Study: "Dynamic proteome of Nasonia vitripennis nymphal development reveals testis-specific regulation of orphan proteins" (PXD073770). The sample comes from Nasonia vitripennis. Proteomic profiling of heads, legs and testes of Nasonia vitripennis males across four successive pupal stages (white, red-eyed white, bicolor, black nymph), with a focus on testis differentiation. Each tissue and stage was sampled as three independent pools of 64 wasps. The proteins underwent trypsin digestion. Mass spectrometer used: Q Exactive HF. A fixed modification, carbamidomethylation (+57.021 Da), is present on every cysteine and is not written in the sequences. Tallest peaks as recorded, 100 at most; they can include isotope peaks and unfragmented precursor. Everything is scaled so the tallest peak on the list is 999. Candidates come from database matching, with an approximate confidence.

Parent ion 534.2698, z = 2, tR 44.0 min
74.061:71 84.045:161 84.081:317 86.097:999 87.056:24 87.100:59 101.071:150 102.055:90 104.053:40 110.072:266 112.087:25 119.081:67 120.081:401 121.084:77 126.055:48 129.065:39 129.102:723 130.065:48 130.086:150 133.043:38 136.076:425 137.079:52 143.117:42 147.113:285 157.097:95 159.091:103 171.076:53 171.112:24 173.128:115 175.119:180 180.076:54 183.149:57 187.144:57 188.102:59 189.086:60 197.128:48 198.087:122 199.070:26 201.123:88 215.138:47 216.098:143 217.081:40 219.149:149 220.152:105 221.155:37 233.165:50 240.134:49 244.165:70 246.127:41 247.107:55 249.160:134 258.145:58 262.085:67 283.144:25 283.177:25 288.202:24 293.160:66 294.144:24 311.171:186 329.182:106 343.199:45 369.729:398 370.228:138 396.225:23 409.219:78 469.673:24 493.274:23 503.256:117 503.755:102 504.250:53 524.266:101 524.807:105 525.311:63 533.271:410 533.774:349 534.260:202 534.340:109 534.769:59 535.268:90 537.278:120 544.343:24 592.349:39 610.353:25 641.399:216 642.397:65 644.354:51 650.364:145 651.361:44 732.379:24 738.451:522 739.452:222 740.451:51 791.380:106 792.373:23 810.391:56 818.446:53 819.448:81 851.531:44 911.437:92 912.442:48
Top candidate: GVTCLQFSR (very strong, 99%)
Modifications: only the fixed ones | Formula: C45H74N14O14S | Theoretical neutral mass: 1066.5230 Da | Precursor mass error: +1.9 ppm | Explained intensity: 31% | Cleavages seen: 6 of 8 | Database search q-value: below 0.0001 | Order taken from the database: G1-V2, F7-S8
Annotation:
ion	m/z
y1	175.12
y3	409.22
y4	537.28
y5	650.36
y6	810.39
y7	911.44
b2	157.10
b3	258.15
y6-H2O	792.37
b3-H2O	240.13
a2	129.10
imm. T	74.06
imm. Q-NH3	84.05
imm. L/I	86.10
imm. Q	101.07
imm. R-NH3	112.09
imm. F	120.08
imm. C(cam)	133.04
imm. L/I 13C	87.10
imm. F 13C	121.08
y7 13C	912.44
Probable second peptide in the scan: QSLPPGLQVK (2+, m/z 533.82): y1 147.11, b2 216.10, b3 329.18, y5 544.34, y6 641.40, y7 738.45, y8 851.53